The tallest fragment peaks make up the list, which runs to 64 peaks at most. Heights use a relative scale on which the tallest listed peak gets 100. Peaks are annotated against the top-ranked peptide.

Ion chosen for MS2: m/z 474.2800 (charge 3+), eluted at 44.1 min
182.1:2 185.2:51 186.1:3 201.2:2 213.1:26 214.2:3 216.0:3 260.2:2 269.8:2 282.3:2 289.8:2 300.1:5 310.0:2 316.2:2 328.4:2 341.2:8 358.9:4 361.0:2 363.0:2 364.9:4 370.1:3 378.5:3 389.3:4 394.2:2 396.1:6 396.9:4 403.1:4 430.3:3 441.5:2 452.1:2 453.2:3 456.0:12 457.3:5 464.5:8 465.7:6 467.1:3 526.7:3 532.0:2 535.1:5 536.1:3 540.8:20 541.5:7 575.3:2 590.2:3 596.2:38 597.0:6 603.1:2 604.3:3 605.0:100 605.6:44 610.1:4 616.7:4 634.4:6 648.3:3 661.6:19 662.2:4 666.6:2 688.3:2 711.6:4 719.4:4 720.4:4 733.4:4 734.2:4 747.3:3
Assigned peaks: 634.4: y6 | 733.4: y7 +V | 540.8: y10++ +YLA | 605.0: y11++ +Q | 661.6: y12++ +I | 213.1: b2 +VI | 341.2: b3 +Q | 688.3: b6 +YLA | 185.2: a2
Hits:
  VIQYLAVVASSHK[Label:13C(6)] [confident]
Modifications: a heavy SILAC label on K13
Elemental formula: C59[13C]6H107N17O18
Calculated monoisotopic mass: 1419.8181 Da
Error: +0.0 ppm
Share of listed intensity explained: 47%
Bond coverage: 5 of 12
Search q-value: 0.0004
From protein: Myosin-11 (Myh11, O08638)
Location: 191-203
Observed mass: 1419.818 Da

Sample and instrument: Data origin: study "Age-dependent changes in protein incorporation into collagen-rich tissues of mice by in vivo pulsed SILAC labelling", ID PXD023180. Source organism: Mus musculus. Recorded for this sample: treatment: pulsed SILAC heavy lysine diet. The digesting enzyme was trypsin. Fragmented using CID. Expect fragment mass errors of up to 0.5 m/z.